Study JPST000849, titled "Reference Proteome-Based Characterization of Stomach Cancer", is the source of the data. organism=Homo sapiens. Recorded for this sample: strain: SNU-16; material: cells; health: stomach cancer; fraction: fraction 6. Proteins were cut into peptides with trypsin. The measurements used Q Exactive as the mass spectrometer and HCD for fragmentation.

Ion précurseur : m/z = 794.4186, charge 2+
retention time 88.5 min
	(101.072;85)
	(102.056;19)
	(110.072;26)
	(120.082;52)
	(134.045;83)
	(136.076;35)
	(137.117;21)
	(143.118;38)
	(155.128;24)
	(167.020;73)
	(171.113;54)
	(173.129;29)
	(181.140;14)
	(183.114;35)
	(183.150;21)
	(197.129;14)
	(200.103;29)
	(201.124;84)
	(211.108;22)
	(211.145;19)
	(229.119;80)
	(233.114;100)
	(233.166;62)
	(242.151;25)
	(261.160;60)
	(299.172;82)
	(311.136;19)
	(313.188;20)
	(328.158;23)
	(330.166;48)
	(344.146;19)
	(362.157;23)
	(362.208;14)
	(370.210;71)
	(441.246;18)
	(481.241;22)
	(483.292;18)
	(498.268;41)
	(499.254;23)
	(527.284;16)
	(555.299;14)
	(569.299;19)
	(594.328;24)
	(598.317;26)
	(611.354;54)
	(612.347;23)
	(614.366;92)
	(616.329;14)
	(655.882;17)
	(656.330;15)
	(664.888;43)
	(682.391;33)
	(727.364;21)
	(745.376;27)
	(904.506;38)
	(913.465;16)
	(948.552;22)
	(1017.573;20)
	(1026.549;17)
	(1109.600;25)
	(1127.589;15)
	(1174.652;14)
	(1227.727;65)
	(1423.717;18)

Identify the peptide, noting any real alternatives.
GLQAQIASSGLTVEVD [0.99]

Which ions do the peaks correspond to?
| m/z | ion |
|---|---|
| 134.045 | y1 |
| 233.114 | y2 |
| 362.157 | y3 |
| 171.113 | b2 |
| 299.172 | b3 |
| 370.210 | b4 |
| 498.268 | b5 |
| 611.354 | b6 |
| 682.391 | b7 |
| 344.146 | y3-18 |
| 481.241 | b5-17 |
| 594.328 | b6-17 |
| 1109.600 | b12-18 |
| 143.118 | a2 |
| 313.188 | int. LQA |
| 330.166 | int. TVE |
| 441.246 | int. LQAQ |
| 101.072 | immonium Q |
| 102.056 | immonium E |

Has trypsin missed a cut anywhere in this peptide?
None present.

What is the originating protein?
Keratin, type I cytoskeletal 18 (KRT18, P05783), residues 223 to 238.